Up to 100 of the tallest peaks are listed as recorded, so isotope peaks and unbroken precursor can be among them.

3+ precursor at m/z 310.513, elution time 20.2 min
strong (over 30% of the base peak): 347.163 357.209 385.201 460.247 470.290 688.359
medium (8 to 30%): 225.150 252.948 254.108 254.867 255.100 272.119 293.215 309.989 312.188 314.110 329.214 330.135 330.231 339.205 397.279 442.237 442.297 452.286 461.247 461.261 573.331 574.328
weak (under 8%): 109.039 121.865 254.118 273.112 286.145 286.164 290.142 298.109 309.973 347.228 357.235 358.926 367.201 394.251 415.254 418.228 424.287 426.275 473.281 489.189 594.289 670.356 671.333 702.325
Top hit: IKDILGDR
Confidence: highly likely
PTMs: none
Intensity explained: 58%
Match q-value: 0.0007
Protein's organism: Mus musculus
Measured neutral mass: 928.517 Da
Residues whose order the peaks leave open: I1-K2, D7-R8
Marked peaks: 273.112 y2-NH3+ | 290.142 y2+ | 312.188 b6-NH3++ | 329.214 a3+ | 330.135 y3-NH3+ | 339.205 b3-H2O+ | 347.163 y3+ | 357.209 b3+ | 442.237 y4-H2O+ | 442.297 a4+ | 452.286 b4-H2O+ | 460.247 y4+ | 461.247 y4+ M+1 | 470.290 b4+ | 573.331 y5+ | 670.356 y6-H2O+ | 671.333 y6-NH3+ | 688.359 y6+

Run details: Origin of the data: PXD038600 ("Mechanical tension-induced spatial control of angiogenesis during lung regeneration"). Sample source (organism): Mus musculus. Experimental condition: strain: C57BL/6; material: lung; extract: extracellular matrix. Proteolysis: trypsin. Instrument = Q Exactive HF.